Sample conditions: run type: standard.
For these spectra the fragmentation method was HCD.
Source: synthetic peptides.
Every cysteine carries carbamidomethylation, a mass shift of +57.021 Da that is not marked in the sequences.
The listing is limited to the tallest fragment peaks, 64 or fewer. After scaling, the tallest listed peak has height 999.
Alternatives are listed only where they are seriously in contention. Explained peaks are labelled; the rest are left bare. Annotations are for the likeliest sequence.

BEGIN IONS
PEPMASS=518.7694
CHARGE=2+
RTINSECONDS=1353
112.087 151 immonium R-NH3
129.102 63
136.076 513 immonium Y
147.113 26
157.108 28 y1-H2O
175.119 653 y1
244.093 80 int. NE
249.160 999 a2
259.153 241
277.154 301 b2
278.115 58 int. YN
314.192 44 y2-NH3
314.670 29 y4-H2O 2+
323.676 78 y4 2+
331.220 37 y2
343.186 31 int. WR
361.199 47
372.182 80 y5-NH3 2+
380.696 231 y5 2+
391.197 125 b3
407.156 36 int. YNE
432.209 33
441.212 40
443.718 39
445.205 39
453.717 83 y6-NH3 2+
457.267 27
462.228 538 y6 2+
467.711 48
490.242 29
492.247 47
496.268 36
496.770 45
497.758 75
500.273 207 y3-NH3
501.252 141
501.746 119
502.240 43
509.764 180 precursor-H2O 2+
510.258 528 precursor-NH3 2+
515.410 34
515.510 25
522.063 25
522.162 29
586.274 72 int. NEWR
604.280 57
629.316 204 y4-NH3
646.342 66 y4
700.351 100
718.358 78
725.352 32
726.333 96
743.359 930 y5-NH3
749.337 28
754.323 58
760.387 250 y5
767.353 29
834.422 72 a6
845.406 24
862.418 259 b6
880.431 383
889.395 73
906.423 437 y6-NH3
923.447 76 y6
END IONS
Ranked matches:
#1 LYNEWRR	95%
Modifications: none | Formula: C47H69N15O12 | Monoisotopic mass: 1035.5250 Da | Matched intensity: 77% | Bonds covered: 5 of 6 | Neutral mass: 1035.524 Da